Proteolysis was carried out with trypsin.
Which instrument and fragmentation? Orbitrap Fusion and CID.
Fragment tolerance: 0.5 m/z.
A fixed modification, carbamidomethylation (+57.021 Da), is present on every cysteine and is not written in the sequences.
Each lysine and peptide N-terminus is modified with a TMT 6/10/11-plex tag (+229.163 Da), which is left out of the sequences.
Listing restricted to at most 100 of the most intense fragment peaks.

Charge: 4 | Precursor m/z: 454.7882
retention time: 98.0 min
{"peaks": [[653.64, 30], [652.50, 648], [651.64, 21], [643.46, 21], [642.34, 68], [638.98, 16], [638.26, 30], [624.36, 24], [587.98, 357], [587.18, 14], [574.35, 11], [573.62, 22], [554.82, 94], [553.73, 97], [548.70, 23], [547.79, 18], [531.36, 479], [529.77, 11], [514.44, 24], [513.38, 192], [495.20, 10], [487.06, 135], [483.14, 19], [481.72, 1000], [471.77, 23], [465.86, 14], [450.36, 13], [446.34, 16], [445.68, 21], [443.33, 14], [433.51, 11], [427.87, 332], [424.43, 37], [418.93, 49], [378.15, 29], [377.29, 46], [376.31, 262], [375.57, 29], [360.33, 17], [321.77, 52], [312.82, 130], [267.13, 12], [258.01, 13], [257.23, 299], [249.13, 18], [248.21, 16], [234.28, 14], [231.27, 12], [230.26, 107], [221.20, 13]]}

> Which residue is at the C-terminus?
That is lysine (K).

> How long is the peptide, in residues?
Residues: 9.

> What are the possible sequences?
* FLKDVLEHK 0.99

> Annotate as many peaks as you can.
{"257.23": "y2^2", "321.77": "y3^2", "376.31": "y1", "424.43": "b3^2", "427.87": "y5^2", "481.72": "b4^2", "513.38": "y2", "514.44": "y2+i", "531.36": "b5^2", "587.98": "b6^2", "624.36": "y3-H2O", "642.34": "y3", "643.46": "y3+i", "652.50": "b7^2"}

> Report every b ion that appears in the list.
b3, b4, b5, b6 and b7.